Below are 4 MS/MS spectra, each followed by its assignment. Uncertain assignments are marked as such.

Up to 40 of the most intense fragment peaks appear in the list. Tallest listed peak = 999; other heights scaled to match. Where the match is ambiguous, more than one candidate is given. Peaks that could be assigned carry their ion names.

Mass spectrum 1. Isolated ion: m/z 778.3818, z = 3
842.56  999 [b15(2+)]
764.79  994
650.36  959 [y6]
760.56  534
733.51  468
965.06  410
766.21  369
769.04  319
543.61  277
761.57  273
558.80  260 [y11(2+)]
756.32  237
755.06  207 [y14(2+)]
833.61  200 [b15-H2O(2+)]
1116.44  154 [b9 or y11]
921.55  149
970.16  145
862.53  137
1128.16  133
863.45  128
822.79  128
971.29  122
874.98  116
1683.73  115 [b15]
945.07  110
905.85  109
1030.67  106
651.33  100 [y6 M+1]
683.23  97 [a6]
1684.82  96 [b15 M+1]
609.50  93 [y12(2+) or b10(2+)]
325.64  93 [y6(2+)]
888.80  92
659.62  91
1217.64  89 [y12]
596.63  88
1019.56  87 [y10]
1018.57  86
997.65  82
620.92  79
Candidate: SFQQYGNQYTPAGQLPPPPSR
Estimated confidence: fairly confident, 90%
Calculated mass: 2332.1236 Da
Precursor mass error: -0.0 ppm
Matched intensity: 38%
Bonds covered: 5 of 20
Cleavage: one end was not made by the enzyme

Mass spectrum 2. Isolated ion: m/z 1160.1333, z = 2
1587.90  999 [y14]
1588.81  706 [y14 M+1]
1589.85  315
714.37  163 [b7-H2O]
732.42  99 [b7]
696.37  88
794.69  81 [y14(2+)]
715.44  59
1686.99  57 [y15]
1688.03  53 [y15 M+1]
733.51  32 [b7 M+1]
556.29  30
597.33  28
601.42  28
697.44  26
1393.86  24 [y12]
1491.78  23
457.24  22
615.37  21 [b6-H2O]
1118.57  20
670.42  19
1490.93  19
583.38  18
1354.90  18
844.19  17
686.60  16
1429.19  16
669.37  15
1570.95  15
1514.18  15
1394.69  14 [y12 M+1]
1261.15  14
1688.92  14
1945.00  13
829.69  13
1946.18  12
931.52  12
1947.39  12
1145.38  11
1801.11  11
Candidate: GTTLFLVPPSDFLTDVLQVTR
Estimated confidence: fairly confident, 90%
Calculated mass: 2318.2522 Da
Precursor mass error: -0.1 ppm
Matched intensity: 71%
Bonds covered: 3 of 20
Cleavage: one end was not made by the enzyme

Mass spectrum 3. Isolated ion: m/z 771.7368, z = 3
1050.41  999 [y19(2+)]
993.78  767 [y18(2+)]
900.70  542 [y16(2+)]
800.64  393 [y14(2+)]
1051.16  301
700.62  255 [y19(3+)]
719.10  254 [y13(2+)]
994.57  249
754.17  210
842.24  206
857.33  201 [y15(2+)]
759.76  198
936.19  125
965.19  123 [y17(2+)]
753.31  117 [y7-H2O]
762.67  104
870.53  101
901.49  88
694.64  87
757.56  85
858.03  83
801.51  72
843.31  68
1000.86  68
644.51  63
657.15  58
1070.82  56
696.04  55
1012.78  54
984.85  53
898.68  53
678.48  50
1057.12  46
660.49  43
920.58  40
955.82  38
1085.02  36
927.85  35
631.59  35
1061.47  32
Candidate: TLLGESLYPLVDQIESEHAAK
Estimated confidence: fairly confident, 90%
Calculated mass: 2312.1900 Da
Precursor mass error: -0.6 ppm
Matched intensity: 57%
Bonds covered: 7 of 20

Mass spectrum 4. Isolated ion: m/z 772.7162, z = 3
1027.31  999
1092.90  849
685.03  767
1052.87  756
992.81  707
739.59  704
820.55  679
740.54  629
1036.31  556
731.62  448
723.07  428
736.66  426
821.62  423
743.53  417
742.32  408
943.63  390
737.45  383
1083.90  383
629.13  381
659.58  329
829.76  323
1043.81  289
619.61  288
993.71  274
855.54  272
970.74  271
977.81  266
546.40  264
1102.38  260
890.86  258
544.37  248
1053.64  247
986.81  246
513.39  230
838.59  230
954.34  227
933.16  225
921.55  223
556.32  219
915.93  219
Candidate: no confident match

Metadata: The analysed material came from Arabidopsis thaliana. Enzyme: trypsin. Measurements were performed with LTQ Orbitrap Velos as the instrument. Fragment tolerance: 0.5 m/z.